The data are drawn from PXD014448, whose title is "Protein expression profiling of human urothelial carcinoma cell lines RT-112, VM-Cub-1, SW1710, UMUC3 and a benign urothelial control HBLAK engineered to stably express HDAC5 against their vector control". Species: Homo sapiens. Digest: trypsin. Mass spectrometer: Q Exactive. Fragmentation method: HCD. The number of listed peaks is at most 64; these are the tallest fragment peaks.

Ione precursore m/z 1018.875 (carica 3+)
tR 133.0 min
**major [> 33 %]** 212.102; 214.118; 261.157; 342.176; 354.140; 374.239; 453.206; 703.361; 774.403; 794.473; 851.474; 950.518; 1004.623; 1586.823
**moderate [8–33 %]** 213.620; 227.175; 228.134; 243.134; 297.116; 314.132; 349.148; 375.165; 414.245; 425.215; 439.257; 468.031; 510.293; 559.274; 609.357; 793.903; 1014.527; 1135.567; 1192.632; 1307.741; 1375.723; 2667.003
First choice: [Carbamidomethyl]-GVQPLLDAVLEYLPNPSEVQNYAILNK
Confidence: 0.40
Ion assignments: 214.118: b2 | 261.157: y2 | 314.132: internal-PSE | 342.176: b3 | 349.148: internal-NYA | 374.239: y3 | 439.257: internal-PLLD | 510.293: internal-PLLDA | 609.357: internal-PLLDAV | 793.903: y14++ | 851.474: b8 | 950.518: b9 | 1375.723: y12 | 1586.823: y14